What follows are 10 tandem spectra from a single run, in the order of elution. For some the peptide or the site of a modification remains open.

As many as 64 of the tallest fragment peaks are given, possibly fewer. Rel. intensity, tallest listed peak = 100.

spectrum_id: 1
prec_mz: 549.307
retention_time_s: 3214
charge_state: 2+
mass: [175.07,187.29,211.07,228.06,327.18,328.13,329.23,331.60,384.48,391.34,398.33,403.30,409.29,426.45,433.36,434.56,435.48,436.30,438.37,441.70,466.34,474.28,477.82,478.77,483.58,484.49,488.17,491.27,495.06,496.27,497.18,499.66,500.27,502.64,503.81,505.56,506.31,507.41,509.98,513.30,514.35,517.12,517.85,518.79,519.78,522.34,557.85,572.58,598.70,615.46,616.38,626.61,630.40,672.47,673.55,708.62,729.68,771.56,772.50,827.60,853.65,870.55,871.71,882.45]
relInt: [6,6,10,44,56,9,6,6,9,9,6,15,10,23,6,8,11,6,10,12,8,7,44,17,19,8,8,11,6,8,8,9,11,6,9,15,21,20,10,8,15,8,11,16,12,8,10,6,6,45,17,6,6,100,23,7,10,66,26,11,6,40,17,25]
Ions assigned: 175.07: y1; 211.07: b2-NH3; 228.06: b2; 327.18: b3; 398.33: a4; 403.30: y3; 409.29: b4-NH3; 426.45: b4; 466.34: b5-NH3; 483.58: b5; 484.49: b5 iso1; 500.27: y4-H2O or y9++; 615.46: y5; 616.38: y5 iso1; 672.47: y6; 673.55: y6 iso1; 771.56: y7; 772.50: y7 iso1; 853.65: y8-NH3; 870.55: y8; 871.71: y8 iso1
Peptide matches:
  VQVVGPDGK(+43.01)R	0.90
Precursor neutral mass: 1096.599 Da

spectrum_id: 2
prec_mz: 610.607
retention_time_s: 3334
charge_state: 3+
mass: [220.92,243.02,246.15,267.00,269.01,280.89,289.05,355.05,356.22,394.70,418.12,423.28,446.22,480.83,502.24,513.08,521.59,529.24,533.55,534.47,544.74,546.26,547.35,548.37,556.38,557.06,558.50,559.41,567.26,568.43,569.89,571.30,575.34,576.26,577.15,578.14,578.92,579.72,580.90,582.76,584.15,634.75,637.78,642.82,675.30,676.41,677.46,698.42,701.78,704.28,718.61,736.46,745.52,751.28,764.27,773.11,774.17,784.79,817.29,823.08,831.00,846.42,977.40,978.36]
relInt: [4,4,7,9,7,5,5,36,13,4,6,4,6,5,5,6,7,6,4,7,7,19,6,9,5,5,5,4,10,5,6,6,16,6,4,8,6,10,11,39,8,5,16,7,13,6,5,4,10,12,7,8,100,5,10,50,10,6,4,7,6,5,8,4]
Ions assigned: -
Peptide matches: no peptide assigned
Precursor neutral mass: 1828.799 Da

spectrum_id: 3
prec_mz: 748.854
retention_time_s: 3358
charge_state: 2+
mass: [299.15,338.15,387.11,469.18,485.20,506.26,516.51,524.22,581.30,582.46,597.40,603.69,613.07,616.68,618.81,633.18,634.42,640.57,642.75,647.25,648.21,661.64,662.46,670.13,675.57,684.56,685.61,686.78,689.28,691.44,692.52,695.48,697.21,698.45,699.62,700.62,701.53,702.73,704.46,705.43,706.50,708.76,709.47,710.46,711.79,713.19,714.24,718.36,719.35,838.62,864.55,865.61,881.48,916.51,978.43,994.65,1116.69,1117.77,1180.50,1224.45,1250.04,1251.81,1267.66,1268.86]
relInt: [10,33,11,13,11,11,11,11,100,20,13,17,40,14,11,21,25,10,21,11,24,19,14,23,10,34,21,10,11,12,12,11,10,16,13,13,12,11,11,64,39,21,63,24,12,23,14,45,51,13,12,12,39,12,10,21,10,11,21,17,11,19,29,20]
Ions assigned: -
Peptide matches: no confident match
Precursor neutral mass: 1495.693 Da

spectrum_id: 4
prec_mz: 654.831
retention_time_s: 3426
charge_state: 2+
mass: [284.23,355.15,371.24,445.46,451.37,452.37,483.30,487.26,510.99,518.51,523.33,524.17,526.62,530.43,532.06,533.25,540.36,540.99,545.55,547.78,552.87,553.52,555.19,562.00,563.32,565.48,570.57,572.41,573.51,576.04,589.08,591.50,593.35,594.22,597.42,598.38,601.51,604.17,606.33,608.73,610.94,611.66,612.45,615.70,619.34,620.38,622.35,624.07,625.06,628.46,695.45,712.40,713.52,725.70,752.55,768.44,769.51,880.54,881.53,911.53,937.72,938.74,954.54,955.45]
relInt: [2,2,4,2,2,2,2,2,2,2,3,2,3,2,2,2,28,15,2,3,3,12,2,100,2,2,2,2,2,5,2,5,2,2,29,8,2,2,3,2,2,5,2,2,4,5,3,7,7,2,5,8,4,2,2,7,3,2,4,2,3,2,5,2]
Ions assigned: 284.23: b3; 355.15: b4; 371.24: y3; 483.30: y4-NH3; 523.33: b6-H2O; 562.00: y10++; 597.42: y5; 598.38: y5 iso1; 712.40: b7; 713.52: b7 iso1; 768.44: y6; 769.51: y6 iso1; 954.54: y8; 955.45: y8 iso1
Peptide matches:
  DAPAGEK(+43.01)PEPVR	0.90
Precursor neutral mass: 1307.647 Da

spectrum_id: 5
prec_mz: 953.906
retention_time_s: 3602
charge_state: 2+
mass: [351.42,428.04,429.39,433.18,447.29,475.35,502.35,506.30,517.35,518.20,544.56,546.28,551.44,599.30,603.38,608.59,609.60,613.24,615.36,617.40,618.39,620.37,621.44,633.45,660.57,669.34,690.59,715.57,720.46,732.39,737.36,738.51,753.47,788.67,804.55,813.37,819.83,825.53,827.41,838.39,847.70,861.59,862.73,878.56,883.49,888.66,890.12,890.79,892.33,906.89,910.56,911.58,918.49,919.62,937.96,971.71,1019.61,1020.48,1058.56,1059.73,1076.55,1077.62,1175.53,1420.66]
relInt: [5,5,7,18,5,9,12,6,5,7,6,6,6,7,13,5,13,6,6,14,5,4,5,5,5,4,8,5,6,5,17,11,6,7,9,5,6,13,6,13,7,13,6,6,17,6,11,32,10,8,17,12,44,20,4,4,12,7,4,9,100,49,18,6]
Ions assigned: 433.18: y5; 502.35: b5; 546.28: y6; 599.30: b6-H2O; 615.36: y7-H2O; 617.40: b6; 618.39: b6 iso1; 633.45: y7; 690.59: y8; 732.39: b7; 804.55: y10; 813.37: b8-H2O; 861.59: y11; 862.73: y11 iso1; 918.49: y12; 919.62: y12 iso1; 1019.61: y13; 1020.48: y13 iso1; 1058.56: y14-H2O; 1059.73: y14-NH3; 1076.55: y14; 1077.62: y14 iso1; 1175.53: y15
Peptide matches:
  VDN(+0.98)GDDDVGTGGGGGSLGSGGR	0.90
Precursor neutral mass: 1905.797 Da

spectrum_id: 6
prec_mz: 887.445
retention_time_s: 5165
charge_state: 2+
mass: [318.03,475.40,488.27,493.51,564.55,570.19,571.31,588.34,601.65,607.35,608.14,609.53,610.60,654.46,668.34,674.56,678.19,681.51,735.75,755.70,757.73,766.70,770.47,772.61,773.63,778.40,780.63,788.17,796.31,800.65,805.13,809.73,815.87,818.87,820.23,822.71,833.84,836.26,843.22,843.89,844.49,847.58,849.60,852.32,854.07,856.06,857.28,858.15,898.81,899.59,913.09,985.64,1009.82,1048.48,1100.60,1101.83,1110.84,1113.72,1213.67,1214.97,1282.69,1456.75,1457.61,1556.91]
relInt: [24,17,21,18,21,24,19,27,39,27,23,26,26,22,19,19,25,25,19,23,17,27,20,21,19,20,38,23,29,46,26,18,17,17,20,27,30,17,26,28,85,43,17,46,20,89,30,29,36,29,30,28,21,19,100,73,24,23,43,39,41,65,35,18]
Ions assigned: 318.03: b3; 493.51: y9++; 607.35: y5 or y11++; 778.40: y15++; 805.13: y16-H2O++; 985.64: y9; 1100.60: y10; 1213.67: y11; 1456.75: y14; 1457.61: y14 iso1
Peptide matches:
  M(+15.99)AVGGELN(+0.98)GYSAALLYK	0.95
Precursor neutral mass: 1772.875 Da

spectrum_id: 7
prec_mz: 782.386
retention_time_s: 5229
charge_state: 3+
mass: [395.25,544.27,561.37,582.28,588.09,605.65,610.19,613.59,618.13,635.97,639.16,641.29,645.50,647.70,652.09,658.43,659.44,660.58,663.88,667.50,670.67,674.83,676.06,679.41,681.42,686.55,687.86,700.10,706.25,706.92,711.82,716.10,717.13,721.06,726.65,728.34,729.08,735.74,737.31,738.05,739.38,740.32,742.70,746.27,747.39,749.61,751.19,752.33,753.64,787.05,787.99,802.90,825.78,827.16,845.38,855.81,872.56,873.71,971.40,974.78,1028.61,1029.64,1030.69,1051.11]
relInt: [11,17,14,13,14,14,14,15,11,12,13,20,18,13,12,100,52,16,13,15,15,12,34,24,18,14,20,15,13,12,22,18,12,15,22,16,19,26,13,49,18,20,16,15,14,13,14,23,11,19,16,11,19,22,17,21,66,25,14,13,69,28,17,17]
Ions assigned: 561.37: y4; 610.19: b10++; 658.43: y5 or b6; 687.86: b12++; 787.05: b14++; 872.56: y7; 873.71: y7 iso1; 971.40: y8; 1028.61: y9; 1029.64: y9 iso1
Peptide matches:
  IADTKEK(+43.01)EEMVGVVDPWEAR	0.25
  (+43.01)-IADTKEKEEMVGVVDPWEAR	0.05
  IADTK(+43.01)EKEEMVGVVDPWEAR	0.05
  another sequence or form	0.65
The site of the modification is ambiguous.
Precursor neutral mass: 2344.136 Da

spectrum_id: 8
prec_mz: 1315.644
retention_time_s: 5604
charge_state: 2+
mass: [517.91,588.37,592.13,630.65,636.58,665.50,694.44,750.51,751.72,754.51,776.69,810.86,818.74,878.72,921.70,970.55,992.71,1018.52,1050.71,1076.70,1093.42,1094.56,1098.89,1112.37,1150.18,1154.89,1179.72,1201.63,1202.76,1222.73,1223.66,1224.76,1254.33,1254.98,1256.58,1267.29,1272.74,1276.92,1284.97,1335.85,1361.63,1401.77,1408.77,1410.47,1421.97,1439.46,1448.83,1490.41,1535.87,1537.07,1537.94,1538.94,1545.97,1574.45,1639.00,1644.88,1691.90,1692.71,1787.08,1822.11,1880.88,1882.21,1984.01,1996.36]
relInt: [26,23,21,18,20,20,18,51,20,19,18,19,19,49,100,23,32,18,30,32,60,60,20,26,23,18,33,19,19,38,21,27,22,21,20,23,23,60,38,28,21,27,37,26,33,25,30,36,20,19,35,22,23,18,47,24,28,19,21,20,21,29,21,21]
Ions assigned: 636.58: y6; 750.51: y7; 921.70: y8; 992.71: y9; 1222.73: y11; 1223.66: y11 iso1; 1335.85: y12; 1408.77: b12; 1537.94: b13; 1538.94: b13 iso1; 1639.00: b14; 1691.90: b15-H2O; 1692.71: b15-H2O iso1; 1880.88: b16
Peptide matches:
  LAYVALDYEQELETAK(+43.01)NSSSVEK	0.40
  another sequence or form	0.60
Precursor neutral mass: 2629.273 Da

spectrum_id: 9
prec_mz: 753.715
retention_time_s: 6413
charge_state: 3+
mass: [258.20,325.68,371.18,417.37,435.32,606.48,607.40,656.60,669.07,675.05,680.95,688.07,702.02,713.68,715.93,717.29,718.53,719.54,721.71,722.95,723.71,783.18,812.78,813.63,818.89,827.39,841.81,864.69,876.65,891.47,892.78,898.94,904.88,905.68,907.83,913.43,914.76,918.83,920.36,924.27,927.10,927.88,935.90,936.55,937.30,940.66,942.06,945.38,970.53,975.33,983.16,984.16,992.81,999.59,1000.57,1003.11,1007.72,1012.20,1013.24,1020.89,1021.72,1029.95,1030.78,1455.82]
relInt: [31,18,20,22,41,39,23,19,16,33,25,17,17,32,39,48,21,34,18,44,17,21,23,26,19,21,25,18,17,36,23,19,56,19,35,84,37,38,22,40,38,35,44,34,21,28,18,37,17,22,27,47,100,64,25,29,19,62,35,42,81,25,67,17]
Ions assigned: 258.20: b3; 371.18: b4; 417.37: y6-H2O; 435.32: y6; 606.48: y7; 656.60: b7; 680.95: b20+++; 719.54: y8; 721.71: b14++; 827.39: b16++; 913.43: b17++; 945.38: y19++; 983.16: b19-H2O++; 1020.89: b20++
Peptide matches:
  SLGLGDLDFSAVHEVLK(+43.01)GTGGSG	0.25
  another sequence or form	0.75
Precursor neutral mass: 2258.123 Da

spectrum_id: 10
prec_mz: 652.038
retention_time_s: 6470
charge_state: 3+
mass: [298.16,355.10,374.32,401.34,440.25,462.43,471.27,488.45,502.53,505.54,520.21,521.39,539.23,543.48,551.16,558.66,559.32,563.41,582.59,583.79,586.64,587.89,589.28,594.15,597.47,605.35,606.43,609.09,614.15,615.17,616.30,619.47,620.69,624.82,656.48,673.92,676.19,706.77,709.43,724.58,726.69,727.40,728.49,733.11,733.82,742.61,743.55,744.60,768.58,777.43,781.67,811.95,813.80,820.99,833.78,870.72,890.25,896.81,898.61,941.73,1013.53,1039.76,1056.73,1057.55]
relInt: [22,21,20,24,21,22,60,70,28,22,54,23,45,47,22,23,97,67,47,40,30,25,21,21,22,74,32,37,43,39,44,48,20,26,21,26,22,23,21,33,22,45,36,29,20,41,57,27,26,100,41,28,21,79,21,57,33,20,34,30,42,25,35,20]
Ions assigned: 401.34: y3 or b4; 471.27: y9++; 488.45: y4; 543.48: b6; 559.32: y5; 597.47: b12-H2O++; 614.15: y18+++ or y11++; 656.48: b7; 706.77: y13++; 709.43: b8-H2O; 727.40: b8; 733.11: y14-H2O++; 733.82: b15++ or y14-NH3++; 743.55: y7; 744.60: y7 iso1; 768.58: b16-H2O++ or y15-H2O++; 777.43: b16++ or y15++; 820.99: y16++; 870.72: y17++; 898.61: b9; 941.73: y9; 1013.53: b10; 1056.73: y10; 1057.55: y10 iso1
Peptide matches:
  DVVSAALAK(+43.01)DPTLAASLLR	0.90
Precursor neutral mass: 1953.092 Da

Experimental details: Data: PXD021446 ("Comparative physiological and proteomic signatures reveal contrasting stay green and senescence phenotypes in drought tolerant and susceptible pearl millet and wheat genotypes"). The study's record names Triticum aestivum and [Pennisetum] glaucum subsp. monodii. Conditions of this sample: extract: total protein, SDS-PAGE pre-fractionated, in-gel tryptic digest. Protease for the digest: trypsin. Acquired on LTQ Orbitrap Elite with CID. Fragment m/z values are accurate only to about 0.5.